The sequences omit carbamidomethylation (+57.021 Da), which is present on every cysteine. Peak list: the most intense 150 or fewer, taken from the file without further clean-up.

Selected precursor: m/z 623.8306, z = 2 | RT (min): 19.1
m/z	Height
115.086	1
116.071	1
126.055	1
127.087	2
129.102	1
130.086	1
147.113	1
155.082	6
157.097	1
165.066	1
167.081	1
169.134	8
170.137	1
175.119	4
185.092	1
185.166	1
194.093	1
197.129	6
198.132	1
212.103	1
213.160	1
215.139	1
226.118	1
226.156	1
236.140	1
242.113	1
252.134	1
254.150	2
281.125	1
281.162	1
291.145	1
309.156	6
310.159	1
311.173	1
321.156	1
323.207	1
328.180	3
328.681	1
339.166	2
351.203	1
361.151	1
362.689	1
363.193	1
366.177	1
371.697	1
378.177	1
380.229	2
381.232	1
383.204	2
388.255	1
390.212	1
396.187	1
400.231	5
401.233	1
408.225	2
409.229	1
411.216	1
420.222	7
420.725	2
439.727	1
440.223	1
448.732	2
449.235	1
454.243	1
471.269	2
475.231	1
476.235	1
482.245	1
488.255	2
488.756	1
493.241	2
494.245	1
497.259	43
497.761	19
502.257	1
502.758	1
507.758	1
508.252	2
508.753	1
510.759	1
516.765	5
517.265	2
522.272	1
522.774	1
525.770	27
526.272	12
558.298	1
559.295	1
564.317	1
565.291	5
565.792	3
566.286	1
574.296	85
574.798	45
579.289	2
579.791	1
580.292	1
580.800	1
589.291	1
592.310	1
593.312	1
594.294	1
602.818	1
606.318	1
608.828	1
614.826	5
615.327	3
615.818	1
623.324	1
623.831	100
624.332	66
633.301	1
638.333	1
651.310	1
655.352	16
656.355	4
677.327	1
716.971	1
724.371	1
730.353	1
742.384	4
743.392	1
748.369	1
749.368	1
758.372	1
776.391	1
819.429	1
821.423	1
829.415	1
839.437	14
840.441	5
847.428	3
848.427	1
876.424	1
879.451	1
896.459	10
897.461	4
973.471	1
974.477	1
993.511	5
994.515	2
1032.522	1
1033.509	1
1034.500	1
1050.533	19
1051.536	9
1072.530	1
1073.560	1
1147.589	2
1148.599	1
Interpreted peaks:
623.831 → precursor++
574.296 → y12++
624.332 → precursor++ iso1
574.798 → y12++ iso1
497.259 → y10++
525.770 → y11++
1050.533 → y11
497.761 → y10++ iso1
655.352 → y6
839.437 → y8
526.272 → y11++ iso1
896.459 → y9
1051.536 → y11 iso1
169.134 → a2
420.222 → y8++
309.156 → int(PGPG)
155.082 → int(PG)
197.129 → b2
516.765 → y11-H2O++
400.231 → y3
840.441 → y8 iso1
993.511 → y10
614.826 → precursor-H2O++
565.291 → y12-H2O++
897.461 → y9 iso1
656.355 → y6 iso1
742.384 → y7
175.119 → y1
615.327 → precursor-H2O++ iso1
565.792 → y12-H2O++ iso1
328.180 → y6++
847.428 → b10
383.204 → y3-NH3
517.265 → y11-H2O++ iso1
448.732 → y9++
254.150 → b3
380.229 → a5
127.087 → int(PG-CO)
420.725 → y8++ iso1
994.515 → y10 iso1
408.225 → b5
488.255 → y10-H2O++
471.269 → y4
339.166 → int(PGPS)
1147.589 → y12
493.241 → int(PGPGPS)
212.103 → int(GPG)
558.298 → y5
185.092 → int(PS)
592.310 → b7
848.427 → b10 iso1
252.134 → int(PGP)
449.235 → y9++ iso1
351.203 → b4
1148.599 → y12 iso1
743.392 → y7 iso1
390.212 → b5-H2O
328.681 → y6++ iso1
401.233 → y3 iso1
362.689 → y7-H2O++
488.756 → y10-H2O++ iso1
323.207 → a4
242.113 → int(GPS)
310.159 → int(PGPG) iso1
236.140 → b3-H2O
371.697 → y7++
1033.509 → y11-NH3
564.317 → a7
226.118 → int(PQ)
1032.522 → y11-H2O
170.137 → a2 iso1
157.097 → int(PS-CO)
439.727 → y9-H2O++
821.423 → y8-H2O
226.156 → a3
494.245 → int(PGPGPS) iso1
829.415 → b10-H2O
440.223 → y9-NH3++
381.232 → a5 iso1
198.132 → b2 iso1
593.312 → b7 iso1
776.391 → b9
167.081 → int(PS-H2O)
454.243 → y4-NH3
363.193 → y7-H2O++ iso1
411.216 → y8-H2O++
409.229 → b5 iso1
724.371 → y7-H2O
ID: VPGPGPSPSAPQR
Confidence in the match: very high, 99%
Alternative assignments: none close
Modifications: none | Calculated mass: 1245.6466 Da | Precursor mass error: +0.1 ppm | Bond coverage: 11 of 12 | Precursor neutral mass: 1245.647 Da | Stretches of unproven order: P11-Q12

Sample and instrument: Sample conditions: run type: standard. Peptides were fragmented with HCD. Source: synthetic peptides.